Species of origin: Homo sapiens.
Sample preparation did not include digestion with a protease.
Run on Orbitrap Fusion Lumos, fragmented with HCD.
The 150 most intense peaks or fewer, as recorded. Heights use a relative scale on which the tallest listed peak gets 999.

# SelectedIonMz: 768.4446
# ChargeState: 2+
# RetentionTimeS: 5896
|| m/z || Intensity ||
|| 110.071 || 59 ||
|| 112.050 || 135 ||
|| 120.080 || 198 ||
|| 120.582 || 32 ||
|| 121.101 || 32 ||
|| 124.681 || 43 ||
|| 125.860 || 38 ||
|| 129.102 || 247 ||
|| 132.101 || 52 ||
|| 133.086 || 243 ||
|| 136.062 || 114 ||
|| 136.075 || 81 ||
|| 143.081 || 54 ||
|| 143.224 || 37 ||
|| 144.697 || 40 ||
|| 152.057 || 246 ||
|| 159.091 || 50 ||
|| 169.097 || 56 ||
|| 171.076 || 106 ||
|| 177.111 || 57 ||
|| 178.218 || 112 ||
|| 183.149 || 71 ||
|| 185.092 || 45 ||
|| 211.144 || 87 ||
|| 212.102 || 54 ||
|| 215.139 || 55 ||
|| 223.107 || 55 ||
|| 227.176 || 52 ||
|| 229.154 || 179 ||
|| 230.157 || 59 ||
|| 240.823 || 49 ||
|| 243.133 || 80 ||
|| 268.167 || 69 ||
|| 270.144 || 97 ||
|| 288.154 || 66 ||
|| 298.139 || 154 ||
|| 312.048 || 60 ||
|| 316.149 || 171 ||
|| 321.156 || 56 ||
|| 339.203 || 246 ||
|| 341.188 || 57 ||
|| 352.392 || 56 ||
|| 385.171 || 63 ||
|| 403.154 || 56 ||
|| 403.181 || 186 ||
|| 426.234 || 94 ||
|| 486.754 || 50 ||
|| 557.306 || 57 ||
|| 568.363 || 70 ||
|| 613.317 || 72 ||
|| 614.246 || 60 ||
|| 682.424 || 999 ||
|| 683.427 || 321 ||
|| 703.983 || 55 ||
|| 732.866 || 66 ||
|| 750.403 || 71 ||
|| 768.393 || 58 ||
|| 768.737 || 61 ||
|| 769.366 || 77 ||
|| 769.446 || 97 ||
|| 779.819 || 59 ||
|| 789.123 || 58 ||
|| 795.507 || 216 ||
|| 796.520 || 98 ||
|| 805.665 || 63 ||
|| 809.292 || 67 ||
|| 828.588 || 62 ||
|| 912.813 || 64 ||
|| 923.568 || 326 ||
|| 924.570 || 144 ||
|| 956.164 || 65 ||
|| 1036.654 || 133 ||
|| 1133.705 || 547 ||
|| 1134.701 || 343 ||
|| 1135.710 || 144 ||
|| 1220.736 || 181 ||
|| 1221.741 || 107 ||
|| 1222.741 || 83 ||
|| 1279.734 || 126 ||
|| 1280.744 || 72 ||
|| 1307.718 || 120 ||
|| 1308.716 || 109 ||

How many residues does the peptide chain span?
Number of residues: 14.

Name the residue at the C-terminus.
Leucine or isoleucine, L/I.

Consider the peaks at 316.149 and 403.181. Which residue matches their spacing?
The separation is 87.032, consistent with serine (S) at residue mass 87.032.

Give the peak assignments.
y1+ +L at 132.101, y2+ +P at 229.154, y6+ at 682.424, y7+ +I at 795.507, y8+ +Q at 923.568, y9+ +I at 1036.654, y10+ +P at 1133.705, y11+ +S at 1220.736, b3+ +[+42.0106]-SSV at 316.149, b4+ +S at 403.181, b6+ +PI at 613.317, b12+ at 1307.718, y2-H2O+ at 211.144, b3-H2O+ at 298.139, b4-H2O+ at 385.171, a3+ at 288.154, a12+ at 1279.734, int. SP at 185.092, int. PIQ at 339.203, int. SPIQ at 426.234, y2+ isotope at 230.157, y6+ isotope at 683.427, y8+ isotope at 924.570, y10+ isotope at 1134.701, y10+ 2nd isotope at 1135.710, y11+ isotope at 1221.741, y11+ 2nd isotope at 1222.741, a12+ isotope at 1280.744, b12+ isotope at 1308.716

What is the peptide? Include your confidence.
[+42.0106]-SSVSPIQIPSRLPL
Assignment confidence: 99%
Alternative assignments: nothing close

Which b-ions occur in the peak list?
b3, b4, b6 and b12.